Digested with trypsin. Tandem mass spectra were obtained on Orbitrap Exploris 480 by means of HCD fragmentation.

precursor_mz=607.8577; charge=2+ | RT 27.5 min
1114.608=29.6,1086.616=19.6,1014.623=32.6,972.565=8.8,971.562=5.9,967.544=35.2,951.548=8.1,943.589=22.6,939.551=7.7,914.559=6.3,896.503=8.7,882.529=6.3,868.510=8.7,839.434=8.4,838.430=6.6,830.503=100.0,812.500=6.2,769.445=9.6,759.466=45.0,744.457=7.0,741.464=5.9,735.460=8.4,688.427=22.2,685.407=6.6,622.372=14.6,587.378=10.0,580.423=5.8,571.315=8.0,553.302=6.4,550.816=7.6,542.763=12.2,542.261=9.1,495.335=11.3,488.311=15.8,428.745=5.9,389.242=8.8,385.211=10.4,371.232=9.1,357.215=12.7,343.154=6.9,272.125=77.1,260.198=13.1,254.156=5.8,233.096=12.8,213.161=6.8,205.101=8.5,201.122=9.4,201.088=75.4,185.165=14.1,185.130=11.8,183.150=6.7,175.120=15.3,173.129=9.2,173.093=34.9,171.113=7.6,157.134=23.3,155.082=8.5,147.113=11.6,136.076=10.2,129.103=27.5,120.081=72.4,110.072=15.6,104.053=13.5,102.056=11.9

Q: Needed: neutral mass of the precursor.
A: 1213.701 Da, found by subtracting 1.00728 from the m/z and multiplying the difference by 2.

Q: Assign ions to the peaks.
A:
- 102.06: imm(E)
- 129.10: y1-H2O
- 147.11: y1
- 157.13: int AI-CO
- 173.09: a2
- 173.13: int TV-CO
- 185.13: int AI
- 201.09: b2
- 201.12: int TV
- 260.20: y2
- 272.13: b3
- 357.22: a4
- 371.23: y3-H2O
- 385.21: b4
- 389.24: y3
- 488.31: y4
- 587.38: y5
- 688.43: y6
- 759.47: y7
- 830.50: y8
- 943.59: y9
- 1014.62: y10

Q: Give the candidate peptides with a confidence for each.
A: AEAIAATVVELK, 99%

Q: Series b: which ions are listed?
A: b2, b3 and b4.

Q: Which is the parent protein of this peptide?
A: LUD domain-containing protein (DVU_3032, Q726S4, Nitratidesulfovibrio vulgaris), residues 15 to 26.

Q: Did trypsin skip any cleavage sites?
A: No.

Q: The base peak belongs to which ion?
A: m/z 830.503 is labelled y8, which refers to the last 8 residues (AATVVELK), charge 1+.